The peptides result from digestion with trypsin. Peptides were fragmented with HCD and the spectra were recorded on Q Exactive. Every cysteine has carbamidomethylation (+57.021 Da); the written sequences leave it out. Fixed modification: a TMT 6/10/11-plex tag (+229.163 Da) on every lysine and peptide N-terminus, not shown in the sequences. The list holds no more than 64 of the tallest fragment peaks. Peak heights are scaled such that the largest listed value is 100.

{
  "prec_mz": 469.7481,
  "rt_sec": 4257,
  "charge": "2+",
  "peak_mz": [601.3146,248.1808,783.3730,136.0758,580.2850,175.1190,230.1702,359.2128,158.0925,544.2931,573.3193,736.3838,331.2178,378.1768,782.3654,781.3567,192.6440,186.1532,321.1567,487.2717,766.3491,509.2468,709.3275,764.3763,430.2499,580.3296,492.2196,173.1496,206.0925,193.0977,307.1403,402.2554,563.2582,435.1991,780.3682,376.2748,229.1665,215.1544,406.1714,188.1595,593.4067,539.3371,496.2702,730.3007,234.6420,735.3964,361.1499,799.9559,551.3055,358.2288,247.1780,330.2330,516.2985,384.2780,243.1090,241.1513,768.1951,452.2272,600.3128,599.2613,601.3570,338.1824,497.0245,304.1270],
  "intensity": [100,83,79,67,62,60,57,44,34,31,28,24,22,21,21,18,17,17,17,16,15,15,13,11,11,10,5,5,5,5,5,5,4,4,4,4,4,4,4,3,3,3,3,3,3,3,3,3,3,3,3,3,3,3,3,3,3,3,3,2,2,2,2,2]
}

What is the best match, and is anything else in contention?
EAGGGYR
Confidence: very strong, 99%

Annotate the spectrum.
* 136.0758 = immonium Y
* 158.0925 = y(1)-17
* 175.1190 = y(1)
* 230.1702 = intact tag
* 243.1090 = internal AGGG
* 321.1567 = y(2)-17
* 331.2178 = a(1)
* 338.1824 = y(2)
* 359.2128 = b(1)
* 378.1768 = y(3)-17
* 402.2554 = a(2)
* 430.2499 = b(2)
* 435.1991 = y(4)-17
* 452.2272 = y(4)
* 487.2717 = b(3)
* 492.2196 = y(5)-17
* 509.2468 = y(5)
* 516.2985 = a(4)
* 544.2931 = b(4)
* 563.2582 = y(6)-17
* 573.3193 = a(5)
* 580.2850 = y(6)
* 601.3146 = b(5)
* 736.3838 = a(6)
* 764.3763 = b(6)

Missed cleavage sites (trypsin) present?
No, none.

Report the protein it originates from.
Cell surface glycoprotein MUC18 (MCAM, P43121), residues 400 to 406.

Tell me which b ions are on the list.
b1, b2, b3, b4, b5 and b6.